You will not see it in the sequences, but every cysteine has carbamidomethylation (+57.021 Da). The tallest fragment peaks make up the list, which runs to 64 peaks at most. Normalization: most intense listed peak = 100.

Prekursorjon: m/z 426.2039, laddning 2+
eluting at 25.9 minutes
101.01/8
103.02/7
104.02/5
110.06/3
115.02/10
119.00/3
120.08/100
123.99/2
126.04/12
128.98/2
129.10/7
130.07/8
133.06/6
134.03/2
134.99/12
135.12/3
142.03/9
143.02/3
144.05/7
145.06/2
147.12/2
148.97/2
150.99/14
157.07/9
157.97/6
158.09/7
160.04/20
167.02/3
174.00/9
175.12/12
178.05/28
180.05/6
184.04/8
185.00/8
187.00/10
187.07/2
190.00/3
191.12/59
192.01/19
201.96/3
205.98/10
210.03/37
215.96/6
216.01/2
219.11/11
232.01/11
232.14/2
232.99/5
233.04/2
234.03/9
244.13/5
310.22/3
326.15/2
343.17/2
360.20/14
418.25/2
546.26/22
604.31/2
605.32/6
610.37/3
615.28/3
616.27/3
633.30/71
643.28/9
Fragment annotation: y1+ = 175.12; y2+ = 232.14; y3+ = 360.20; y5+ = 546.26; y6+ = 633.30; b2+ = 219.11; y1-NH3+ = 158.09; y3-NH3+ = 343.17; y6-H2O+ = 615.28; y6-NH3+ = 616.27; a2+ = 191.12; internal-SG = 145.06; internal-GE = 187.07; Imm-F = 120.08
Leading candidate: AFSGEQGR, high, 99%
Precursor mass error: -0.1 ppm
Intensity explained: 46%
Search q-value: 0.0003
Observed mass: 850.393 Da
Order not shown by the fragments: A1-F2, G4-E5

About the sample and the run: Taxon: Mus musculus. Experimental condition: material: embryonic stem cells; silac mix: Tet1 FLAG IP (light) vs empty vector IP (heavy). Digestion enzyme: trypsin. MS2 spectra: HCD, acquired on LTQ Orbitrap Velos.